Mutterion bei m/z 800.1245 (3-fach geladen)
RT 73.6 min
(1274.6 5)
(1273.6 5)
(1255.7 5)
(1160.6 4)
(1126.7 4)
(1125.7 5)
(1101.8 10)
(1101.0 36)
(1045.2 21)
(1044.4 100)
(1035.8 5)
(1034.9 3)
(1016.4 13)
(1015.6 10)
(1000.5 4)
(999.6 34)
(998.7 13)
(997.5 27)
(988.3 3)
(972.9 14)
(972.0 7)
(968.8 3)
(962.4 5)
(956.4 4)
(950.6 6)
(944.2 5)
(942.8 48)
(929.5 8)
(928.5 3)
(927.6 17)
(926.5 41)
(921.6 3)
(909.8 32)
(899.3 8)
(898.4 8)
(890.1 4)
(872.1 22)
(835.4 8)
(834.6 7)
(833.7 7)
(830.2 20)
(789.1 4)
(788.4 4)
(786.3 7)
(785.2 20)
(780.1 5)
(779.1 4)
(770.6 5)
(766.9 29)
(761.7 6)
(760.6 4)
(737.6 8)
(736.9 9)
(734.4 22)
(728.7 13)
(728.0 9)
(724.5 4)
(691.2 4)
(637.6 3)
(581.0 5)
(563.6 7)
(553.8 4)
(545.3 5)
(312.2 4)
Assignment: TPIGSFQSSLAALKAPQLGSIAIK
Chance of being right: 0.90
Formula: C109H184N28O32
Theoretical neutral mass: 2397.3631 Da
Precursor mass error: -4.8 ppm
Matched intensity: 44%
Residues the ladder does not order: T1-P2, S8-A12, P16-K24
Peak labels:
m/z 926.5: y9+
m/z 997.5: y10+
m/z 1125.7: y11+
m/z 834.6: y17++
m/z 898.4: y18++
m/z 972.0: y19++
m/z 1015.6: y20++
m/z 1044.4: y21++
m/z 1101.0: y22++
m/z 734.4: y22+++
m/z 312.2: b3+
m/z 1160.6: b12+
m/z 581.0: b12++
m/z 1273.6: b13+
m/z 736.9: b15++
m/z 1255.7: b13-H2O+
m/z 728.0: b15-H2O++
m/z 927.6: y9+ isotope
m/z 998.7: y10+ isotope
m/z 1274.6: b13+ isotope

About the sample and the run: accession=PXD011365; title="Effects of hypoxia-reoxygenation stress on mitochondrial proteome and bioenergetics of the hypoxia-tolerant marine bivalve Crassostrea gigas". Organism: Magallana gigas. Experimental condition: material: gill mitochondria. Digestion protease: trypsin. Frag. method: CID. The fragment scans are low resolution (about ±0.5 m/z).